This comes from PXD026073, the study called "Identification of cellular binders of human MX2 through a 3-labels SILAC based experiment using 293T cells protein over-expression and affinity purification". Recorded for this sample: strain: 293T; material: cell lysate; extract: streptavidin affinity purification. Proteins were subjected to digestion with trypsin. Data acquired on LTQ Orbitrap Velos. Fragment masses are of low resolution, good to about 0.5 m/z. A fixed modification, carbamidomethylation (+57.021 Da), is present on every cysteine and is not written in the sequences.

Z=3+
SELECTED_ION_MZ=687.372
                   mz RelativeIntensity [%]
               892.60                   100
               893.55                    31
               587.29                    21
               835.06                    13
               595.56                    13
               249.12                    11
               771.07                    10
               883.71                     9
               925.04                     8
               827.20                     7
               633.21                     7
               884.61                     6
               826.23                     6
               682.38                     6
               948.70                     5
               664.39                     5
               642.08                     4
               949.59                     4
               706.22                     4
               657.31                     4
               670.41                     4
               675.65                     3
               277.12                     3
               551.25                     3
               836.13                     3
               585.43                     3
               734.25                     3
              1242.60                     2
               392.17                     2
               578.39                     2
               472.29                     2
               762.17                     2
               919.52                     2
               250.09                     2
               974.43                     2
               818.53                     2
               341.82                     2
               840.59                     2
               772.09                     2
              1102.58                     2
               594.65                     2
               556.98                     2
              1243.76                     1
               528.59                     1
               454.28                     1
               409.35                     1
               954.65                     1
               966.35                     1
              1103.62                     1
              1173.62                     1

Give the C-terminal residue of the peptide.
Arginine, R.

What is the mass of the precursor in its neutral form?
2059.094 Da, from (m/z − 1.00728) × 3.

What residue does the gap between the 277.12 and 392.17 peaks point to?
Here the gap is 115.05, a match for aspartate (D) with its residue mass of 115.03.

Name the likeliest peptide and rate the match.
YIDQEELNK(+8.01)TK(+8.01)PIWTR(+10.01) - 99%

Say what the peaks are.
* 249.12 = a2
* 277.12 = b2
* 392.17 = b3
* 472.29 = y3
* 595.56 = y14(3+)
* 642.08 = y10(2+)
* 664.39 = y5-H2O
* 682.38 = y5
* 771.07 = y12(2+)
* 835.06 = y13(2+)
* 883.71 = y14-H2O(2+)
* 892.60 = y14(2+)
* 919.52 = y7
* 1242.60 = b10
* 1243.76 = b10+i

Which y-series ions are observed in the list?
y3, y5, y7, y10, y12, y13 and y14.